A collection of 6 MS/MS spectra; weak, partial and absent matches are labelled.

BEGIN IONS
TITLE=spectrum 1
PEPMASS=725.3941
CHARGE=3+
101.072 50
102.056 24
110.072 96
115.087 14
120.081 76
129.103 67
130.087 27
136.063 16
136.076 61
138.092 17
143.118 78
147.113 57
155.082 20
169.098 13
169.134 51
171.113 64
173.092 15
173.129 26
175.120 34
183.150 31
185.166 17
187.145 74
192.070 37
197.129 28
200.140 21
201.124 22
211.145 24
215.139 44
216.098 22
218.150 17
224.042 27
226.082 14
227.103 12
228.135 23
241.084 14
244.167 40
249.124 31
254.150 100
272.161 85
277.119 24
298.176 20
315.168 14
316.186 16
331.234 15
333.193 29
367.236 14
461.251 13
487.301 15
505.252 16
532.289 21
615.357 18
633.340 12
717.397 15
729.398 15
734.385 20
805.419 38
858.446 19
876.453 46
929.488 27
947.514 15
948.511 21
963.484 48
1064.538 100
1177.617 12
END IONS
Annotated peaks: none made
Proposed peptide: unidentified
Measured neutral mass: 2173.160 Da

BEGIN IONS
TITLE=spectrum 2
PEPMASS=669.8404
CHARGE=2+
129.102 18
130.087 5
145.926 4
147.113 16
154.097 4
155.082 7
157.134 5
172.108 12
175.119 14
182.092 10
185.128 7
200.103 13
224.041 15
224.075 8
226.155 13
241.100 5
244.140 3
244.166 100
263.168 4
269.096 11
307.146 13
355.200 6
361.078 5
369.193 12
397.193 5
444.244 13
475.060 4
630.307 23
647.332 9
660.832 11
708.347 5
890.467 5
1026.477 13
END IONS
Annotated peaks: none made
Proposed peptide: none found
Measured neutral mass: 1337.666 Da

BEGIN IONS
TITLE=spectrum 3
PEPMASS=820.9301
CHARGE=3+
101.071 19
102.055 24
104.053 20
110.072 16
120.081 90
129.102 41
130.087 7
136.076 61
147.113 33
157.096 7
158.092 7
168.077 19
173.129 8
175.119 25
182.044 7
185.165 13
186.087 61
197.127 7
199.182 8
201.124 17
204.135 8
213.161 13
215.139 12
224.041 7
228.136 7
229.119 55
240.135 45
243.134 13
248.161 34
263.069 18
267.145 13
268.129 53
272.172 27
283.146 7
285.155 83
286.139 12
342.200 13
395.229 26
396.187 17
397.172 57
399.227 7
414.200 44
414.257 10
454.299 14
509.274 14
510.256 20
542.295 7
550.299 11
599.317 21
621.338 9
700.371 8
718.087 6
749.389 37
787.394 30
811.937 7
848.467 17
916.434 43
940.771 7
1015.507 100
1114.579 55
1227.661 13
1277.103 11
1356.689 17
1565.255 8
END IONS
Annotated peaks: none made
Proposed peptide: not identified
Measured neutral mass: 2459.768 Da

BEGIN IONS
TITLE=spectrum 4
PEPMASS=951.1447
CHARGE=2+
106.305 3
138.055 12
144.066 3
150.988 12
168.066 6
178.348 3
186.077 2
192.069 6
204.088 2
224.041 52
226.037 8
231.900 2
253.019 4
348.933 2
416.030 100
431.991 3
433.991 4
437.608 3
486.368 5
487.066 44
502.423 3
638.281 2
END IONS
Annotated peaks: none made
Proposed peptide: no peptide assigned
Measured neutral mass: 1900.275 Da

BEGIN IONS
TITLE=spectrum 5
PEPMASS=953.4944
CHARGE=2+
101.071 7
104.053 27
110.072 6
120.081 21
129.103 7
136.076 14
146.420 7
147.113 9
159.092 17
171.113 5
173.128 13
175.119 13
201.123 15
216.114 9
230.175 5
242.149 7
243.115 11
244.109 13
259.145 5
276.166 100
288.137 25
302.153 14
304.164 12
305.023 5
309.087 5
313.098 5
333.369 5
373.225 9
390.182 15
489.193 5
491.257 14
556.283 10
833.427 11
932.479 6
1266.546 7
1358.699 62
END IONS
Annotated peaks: {"104.053": "imm M", "120.081": "imm F", "129.103": "a2", "147.113": "y1", "159.092": "imm W", "288.137": "b3", "302.153": "internal-GML", "491.257": "y4", "932.479": "y8", "1358.699": "y12"}
Proposed peptide: VGMLFPDTINDLVWGTK
Reliability: fairly confident, 85%
Alternatives: another sequence or form (doubtful, 15%)
Modifications: none; Bond coverage: 5 of 16; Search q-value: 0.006; Protein: Transcriptional activator protein med (med, O32436); Measured neutral mass: 1904.974 Da; Residues the ladder does not order: V1-M3, L4-F5, P6-I9, N10-V13, W14-T16

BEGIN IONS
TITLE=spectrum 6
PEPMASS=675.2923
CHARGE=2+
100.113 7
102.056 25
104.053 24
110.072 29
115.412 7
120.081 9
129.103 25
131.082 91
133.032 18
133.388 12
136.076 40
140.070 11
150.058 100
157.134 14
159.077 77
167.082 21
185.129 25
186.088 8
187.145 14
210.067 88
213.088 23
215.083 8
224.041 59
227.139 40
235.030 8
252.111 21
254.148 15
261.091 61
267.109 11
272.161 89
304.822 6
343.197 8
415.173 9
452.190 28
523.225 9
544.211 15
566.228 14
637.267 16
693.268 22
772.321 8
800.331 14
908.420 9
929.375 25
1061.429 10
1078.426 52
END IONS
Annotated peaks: none made
Proposed peptide: not identified
Measured neutral mass: 1348.570 Da

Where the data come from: In terms of species, the sample is from Bacillus subtilis subsp. subtilis str. 168. The study maps protein–protein interactions in Bacillus subtilis by combining in-cell crosslinking MS, co-fractionation MS and AlphaFold-Multimer structure prediction. In this co-fractionation dataset, lysates of cells crosslinked in vivo with DSSO and of untreated cells (three replicates each) were separated by size exclusion chromatography and fractions analysed by label-free LC-MS/MS to compare co-elution profiles. Peptides were produced with trypsin as the protease. Tandem mass spectra were obtained on Q Exactive.